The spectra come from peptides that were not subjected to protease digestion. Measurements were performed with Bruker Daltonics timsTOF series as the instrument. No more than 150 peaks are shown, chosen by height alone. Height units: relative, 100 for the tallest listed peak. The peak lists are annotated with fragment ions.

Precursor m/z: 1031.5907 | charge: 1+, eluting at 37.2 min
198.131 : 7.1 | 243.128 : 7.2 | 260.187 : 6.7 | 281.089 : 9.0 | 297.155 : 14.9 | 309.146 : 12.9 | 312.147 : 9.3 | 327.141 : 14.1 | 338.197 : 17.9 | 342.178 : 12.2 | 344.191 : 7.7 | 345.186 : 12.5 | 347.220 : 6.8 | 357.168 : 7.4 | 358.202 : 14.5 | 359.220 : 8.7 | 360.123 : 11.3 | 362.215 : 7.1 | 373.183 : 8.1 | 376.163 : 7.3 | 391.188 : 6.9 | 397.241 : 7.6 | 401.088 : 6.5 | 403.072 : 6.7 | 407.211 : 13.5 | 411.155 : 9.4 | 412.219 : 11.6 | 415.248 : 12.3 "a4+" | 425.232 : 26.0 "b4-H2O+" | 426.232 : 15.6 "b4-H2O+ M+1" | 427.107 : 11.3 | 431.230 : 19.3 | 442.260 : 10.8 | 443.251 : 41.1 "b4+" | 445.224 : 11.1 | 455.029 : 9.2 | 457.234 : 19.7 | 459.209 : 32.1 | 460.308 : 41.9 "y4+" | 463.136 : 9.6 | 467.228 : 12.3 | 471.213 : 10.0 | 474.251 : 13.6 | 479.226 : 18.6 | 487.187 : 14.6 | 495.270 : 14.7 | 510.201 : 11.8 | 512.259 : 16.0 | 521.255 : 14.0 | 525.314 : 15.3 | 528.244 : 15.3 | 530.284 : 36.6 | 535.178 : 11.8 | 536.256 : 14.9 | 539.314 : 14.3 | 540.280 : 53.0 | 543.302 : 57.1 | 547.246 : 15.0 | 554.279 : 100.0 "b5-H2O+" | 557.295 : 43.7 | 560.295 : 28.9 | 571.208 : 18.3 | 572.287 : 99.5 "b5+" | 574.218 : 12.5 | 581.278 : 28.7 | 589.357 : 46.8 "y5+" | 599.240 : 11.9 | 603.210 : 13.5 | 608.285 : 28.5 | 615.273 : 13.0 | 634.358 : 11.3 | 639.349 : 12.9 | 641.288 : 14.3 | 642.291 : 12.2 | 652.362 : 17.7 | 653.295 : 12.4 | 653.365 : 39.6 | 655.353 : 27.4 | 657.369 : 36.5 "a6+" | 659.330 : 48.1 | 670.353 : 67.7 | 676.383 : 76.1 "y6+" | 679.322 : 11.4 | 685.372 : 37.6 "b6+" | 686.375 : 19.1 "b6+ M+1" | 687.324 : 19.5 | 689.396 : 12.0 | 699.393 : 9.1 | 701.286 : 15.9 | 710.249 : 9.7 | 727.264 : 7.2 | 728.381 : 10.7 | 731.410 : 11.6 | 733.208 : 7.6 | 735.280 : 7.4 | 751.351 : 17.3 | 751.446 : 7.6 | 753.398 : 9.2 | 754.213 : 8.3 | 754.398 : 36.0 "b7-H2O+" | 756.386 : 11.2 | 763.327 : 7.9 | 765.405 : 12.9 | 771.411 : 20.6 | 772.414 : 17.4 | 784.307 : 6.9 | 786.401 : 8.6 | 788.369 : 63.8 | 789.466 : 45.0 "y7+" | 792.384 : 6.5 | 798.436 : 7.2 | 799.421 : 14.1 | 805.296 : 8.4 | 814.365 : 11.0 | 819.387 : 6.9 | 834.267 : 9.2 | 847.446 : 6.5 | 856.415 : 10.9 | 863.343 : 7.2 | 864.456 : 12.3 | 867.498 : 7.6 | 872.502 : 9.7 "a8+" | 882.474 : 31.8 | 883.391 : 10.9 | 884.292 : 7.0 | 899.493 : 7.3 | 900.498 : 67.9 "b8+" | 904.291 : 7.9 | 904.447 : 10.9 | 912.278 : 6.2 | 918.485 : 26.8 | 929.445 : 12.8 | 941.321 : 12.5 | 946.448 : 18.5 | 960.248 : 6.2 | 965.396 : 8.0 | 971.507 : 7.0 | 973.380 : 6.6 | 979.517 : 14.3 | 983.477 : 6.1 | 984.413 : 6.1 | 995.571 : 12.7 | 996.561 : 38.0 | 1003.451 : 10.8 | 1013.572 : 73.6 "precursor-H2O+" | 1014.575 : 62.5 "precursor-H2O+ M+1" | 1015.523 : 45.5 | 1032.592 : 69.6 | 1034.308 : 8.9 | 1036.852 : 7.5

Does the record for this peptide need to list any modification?
No.

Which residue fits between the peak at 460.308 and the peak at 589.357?
Spacing 129.049 -> glutamate (E), residue mass 129.043.

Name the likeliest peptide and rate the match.
#1 EIISEISKL (confident)